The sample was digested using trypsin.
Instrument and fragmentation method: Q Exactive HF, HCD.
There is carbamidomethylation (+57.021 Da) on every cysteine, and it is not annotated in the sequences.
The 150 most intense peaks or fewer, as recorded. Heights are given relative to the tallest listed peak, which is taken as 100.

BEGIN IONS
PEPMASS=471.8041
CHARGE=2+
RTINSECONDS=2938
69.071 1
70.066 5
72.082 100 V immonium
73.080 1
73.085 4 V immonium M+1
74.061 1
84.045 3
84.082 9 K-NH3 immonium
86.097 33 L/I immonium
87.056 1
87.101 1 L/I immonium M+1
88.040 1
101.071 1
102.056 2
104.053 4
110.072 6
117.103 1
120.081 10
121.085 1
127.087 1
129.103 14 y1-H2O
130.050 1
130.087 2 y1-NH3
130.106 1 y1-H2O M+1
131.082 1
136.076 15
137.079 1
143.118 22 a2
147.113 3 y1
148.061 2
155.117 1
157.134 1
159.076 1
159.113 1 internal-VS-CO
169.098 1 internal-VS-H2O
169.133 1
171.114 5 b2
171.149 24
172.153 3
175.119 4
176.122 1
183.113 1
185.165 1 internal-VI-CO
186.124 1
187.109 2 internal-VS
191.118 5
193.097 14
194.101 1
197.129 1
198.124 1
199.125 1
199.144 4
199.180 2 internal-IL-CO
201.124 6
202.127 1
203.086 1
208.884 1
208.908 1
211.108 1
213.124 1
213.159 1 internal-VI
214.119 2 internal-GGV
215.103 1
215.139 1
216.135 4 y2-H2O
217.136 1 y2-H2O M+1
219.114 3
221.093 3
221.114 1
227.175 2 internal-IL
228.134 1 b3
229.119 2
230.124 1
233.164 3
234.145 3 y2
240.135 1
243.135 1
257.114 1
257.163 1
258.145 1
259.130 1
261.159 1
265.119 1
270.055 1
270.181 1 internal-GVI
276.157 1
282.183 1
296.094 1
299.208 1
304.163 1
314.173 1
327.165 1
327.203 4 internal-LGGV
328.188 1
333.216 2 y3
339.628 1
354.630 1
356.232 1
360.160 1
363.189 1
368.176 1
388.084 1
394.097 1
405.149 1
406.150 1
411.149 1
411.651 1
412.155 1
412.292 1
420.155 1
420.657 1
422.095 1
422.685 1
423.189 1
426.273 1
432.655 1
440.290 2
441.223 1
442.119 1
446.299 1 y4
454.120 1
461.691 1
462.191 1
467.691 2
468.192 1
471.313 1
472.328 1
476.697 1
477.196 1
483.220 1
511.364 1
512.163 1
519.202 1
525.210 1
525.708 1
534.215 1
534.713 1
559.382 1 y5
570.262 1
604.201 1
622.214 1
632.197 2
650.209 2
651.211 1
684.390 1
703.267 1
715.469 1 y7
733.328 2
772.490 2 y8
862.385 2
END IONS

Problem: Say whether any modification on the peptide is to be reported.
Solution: No, there is none to report.

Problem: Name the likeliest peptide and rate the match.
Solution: GLGGVILVSK (99%)

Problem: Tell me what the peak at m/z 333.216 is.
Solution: Ion: y3. m/z: 333.216. Corresponds to the last 3 residues (VSK), charge 1+.

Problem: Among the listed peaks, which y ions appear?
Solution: y1, y2, y3, y4, y5, y7 and y8.

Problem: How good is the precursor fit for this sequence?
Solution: The mass error is +2.8 ppm, as the calculated m/z is 471.8028.

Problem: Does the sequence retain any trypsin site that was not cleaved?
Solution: Missed sites: 0.